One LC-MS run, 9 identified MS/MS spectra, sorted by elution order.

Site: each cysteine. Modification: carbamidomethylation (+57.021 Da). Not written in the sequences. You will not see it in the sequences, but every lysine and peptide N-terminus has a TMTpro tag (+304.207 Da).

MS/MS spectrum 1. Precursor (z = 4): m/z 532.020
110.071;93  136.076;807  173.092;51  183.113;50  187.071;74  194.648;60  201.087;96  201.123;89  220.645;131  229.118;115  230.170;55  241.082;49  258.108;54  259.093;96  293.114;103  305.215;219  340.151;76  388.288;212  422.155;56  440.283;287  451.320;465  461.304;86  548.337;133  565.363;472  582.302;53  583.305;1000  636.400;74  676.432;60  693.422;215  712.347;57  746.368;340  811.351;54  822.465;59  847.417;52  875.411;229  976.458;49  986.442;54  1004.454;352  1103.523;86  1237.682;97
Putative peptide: YDYEEVEAEGANK, very high
Assignments:
  583.305 b2
  136.076 immonium Y
  565.363 y2
  451.320 y1
  1004.454 b5
  746.368 b3
  440.283 a1
  875.411 b4
  305.215 cleaved tag
  693.422 y4
  548.337 y2-NH3
  229.118 internal-EV
  293.114 internal-YE
  259.093 internal-EE
  201.087 internal-EA
  201.123 internal-EV-CO
  1103.523 b6
  187.071 internal-EG
  636.400 y3
  822.465 y5
  422.155 internal-YEE
  986.442 b5-H2O
  258.108 internal-AEG
  847.417 a4
  173.092 internal-EA-CO
  976.458 a5
  241.082 internal-EE-H2O

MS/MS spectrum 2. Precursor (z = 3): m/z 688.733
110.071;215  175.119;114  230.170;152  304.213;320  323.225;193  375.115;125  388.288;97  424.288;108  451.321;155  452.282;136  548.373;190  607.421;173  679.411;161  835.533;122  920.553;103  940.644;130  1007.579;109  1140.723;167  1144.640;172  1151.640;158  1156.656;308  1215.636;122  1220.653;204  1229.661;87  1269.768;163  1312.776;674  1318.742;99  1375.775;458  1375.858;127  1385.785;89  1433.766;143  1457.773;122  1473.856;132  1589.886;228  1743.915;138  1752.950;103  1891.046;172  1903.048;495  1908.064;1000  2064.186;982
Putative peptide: FVQLQHGDIDKR, very high
Assignments:
  2064.186 prec
  304.213 y2 2+
  110.071 immonium H
  607.421 y2
  1144.640 y7
  679.411 b3
  452.282 b1
  835.533 y4
  1457.773 b10
  175.119 y1
  1007.579 y6
  424.288 a1
  920.553 b5
  1385.785 y9
  1229.661 b8

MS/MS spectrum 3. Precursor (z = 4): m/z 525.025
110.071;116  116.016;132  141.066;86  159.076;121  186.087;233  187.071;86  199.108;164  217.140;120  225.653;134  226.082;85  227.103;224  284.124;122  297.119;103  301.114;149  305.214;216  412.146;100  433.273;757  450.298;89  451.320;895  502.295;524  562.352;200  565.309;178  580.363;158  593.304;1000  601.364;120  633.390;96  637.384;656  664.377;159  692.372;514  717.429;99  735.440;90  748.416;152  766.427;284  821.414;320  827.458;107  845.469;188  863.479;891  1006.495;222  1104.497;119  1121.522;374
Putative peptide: QCVENADLPEGEK, very high
Assignments:
  593.304 b2
  451.320 y1
  863.479 y5
  433.273 b1
  637.384 y3
  692.372 b3
  1121.522 b7
  821.414 b4
  766.427 y4
  186.087 internal-NA
  227.103 internal-PE
  1006.495 b6
  305.214 cleaved tag
  562.352 y2-H2O
  845.469 y5-H2O
  565.309 a2
  199.108 internal-PE-CO
  664.377 a3
  580.363 y2
  748.416 y4-H2O
  301.114 internal-NAD
  284.124 internal-PEG
  159.076 internal-AD-CO
  1104.497 b7-NH3
  187.071 internal-AD

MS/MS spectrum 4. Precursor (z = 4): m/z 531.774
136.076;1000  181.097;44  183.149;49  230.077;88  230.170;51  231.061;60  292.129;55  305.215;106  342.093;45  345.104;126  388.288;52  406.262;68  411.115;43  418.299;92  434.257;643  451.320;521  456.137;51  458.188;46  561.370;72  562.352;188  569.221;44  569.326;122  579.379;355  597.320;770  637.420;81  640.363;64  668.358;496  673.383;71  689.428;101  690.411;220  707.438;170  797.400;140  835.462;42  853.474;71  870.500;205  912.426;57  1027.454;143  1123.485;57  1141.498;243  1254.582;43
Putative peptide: EYAEDDNIYQQK, very high
Assignments:
  136.076 immonium Y
  597.320 b2
  434.257 b1
  451.320 y1
  668.358 b3
  579.379 y2
  1141.498 b7
  690.411 y3-NH3
  870.500 y4
  562.352 y2-NH3
  707.438 y3
  1027.454 b6
  797.400 b4
  345.104 internal-DDN
  569.326 a2
  305.215 cleaved tag
  689.428 y3-H2O
  230.077 internal-DN
  561.370 y2-H2O
  853.474 y4-NH3
  406.262 a1
  640.363 a3
  231.061 internal-DD
  912.426 b5
  1123.485 b7-H2O
  292.129 internal-YQ
  458.188 internal-DDNI
  1254.582 b8

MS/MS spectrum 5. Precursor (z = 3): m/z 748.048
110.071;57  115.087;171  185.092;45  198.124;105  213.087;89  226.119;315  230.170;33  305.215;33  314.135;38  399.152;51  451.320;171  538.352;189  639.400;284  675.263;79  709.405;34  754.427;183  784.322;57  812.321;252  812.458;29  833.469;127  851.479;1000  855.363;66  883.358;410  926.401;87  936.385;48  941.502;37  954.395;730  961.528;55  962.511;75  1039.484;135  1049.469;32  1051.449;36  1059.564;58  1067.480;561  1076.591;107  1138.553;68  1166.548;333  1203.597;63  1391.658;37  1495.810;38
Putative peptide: HLQEEFDACVEEK, high
Assignments:
  451.320 y1
  1203.597 b7
  110.071 immonium H
  941.502 b5
  709.405 y3
  305.215 cleaved tag
  812.458 b4

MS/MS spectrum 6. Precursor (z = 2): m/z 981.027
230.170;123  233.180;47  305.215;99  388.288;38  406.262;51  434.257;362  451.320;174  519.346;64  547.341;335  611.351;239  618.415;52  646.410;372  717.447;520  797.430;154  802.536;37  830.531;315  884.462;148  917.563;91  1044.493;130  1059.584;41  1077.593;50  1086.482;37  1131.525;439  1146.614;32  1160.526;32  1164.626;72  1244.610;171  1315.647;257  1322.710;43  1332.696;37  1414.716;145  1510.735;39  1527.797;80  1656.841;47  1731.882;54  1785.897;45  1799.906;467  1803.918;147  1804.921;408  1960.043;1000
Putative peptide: EIVAISCSWCK, very high
Assignments:
  717.447 b4
  1131.525 y6
  646.410 b3
  434.257 b1
  547.341 b2
  830.531 b5
  1315.647 y8
  611.351 y2
  451.320 y1
  1244.610 y7
  797.430 y3
  884.462 y4
  1414.716 y9
  1044.493 y5
  305.215 cleaved tag
  917.563 b6
  1527.797 y10
  1164.626 b8
  519.346 a2
  618.415 a3
  406.262 a1
  1077.593 b7
  1059.584 b7-H2O
  1510.735 b10
  802.536 a5
  1332.696 b9-H2O
  1146.614 b8-H2O

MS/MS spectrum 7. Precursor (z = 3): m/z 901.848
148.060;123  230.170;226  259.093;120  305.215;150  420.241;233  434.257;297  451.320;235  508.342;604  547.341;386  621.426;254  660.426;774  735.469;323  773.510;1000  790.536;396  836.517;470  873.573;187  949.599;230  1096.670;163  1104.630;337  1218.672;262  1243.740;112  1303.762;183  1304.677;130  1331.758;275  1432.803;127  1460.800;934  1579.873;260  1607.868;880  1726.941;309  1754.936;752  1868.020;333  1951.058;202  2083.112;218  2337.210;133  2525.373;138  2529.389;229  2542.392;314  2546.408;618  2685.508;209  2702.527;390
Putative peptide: DHKDNLEFFLTNLGK, very high
Assignments:
  1460.800 b7
  1607.868 b8
  1754.936 b9
  508.342 y2
  836.517 y5
  1104.630 b4
  1868.020 b10
  735.469 y4
  1726.941 a9
  1331.758 b6
  1218.672 b5
  1579.873 a8
  621.426 y3
  451.320 y1
  420.241 b1
  949.599 y6
  2083.112 b12
  1951.058 b11-H2O
  1303.762 a6
  1096.670 y7
  305.215 cleaved tag
  1432.803 a7
  1243.740 y8

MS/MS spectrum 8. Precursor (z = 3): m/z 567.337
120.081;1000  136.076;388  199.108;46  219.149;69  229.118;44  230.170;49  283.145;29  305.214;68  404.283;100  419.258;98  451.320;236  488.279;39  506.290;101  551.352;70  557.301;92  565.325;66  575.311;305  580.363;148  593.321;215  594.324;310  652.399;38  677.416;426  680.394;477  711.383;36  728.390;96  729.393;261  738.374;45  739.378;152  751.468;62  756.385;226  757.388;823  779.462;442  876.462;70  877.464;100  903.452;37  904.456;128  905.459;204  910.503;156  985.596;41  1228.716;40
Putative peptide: VFEVMLPEK, very high
Assignments:
  120.081 immonium F
  680.394 b3
  779.462 b4
  677.416 y3
  451.320 y1
  910.503 b5
  580.363 y2
  404.283 b1
  551.352 b2
  305.214 cleaved tag
  751.468 a4
  229.118 internal-EV
  652.399 a3

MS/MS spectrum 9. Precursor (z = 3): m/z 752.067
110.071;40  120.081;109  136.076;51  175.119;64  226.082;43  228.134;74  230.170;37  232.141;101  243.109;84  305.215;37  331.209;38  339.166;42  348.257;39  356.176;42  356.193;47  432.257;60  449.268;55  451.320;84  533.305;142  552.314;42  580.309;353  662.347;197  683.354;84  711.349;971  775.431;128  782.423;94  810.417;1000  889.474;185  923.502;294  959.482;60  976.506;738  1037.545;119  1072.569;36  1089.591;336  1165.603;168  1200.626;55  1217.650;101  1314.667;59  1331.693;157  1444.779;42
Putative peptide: GSMMVLNQLSNLETTVGR, very high
Assignments:
  810.417 b5
  711.349 b4
  976.506 y9
  580.309 b3
  1089.591 y10
  923.502 b6
  662.347 y6
  889.474 y8
  1165.603 b8
  1331.693 y12
  533.305 y5
  775.431 y7
  1037.545 b7
  1217.650 y11
  232.141 y2
  782.423 a5
  243.109 internal-NQ
  683.354 a4
  228.134 internal-LN
  175.119 y1
  432.257 y4
  959.482 y9-NH3
  1314.667 y12-NH3
  1200.626 y11-NH3
  449.268 b2
  356.193 internal-LNQ
  1444.779 y13
  552.314 a3
  331.209 y3
  305.215 cleaved tag
  1072.569 y10-NH3

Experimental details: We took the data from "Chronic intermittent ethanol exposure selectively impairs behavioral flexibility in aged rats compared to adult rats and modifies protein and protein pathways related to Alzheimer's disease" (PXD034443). Organism(s): Rattus norvegicus. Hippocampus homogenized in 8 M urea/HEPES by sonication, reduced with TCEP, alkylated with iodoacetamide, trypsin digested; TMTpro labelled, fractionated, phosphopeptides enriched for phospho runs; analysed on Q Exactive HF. Recorded for this sample: material: hippocampus; time: young adult (8 weeks old at start); tmt mix: ethanol gavage and water gavage rats; fraction: 11. Peptides were generated by digestion with trypsin. Run on Q Exactive HF.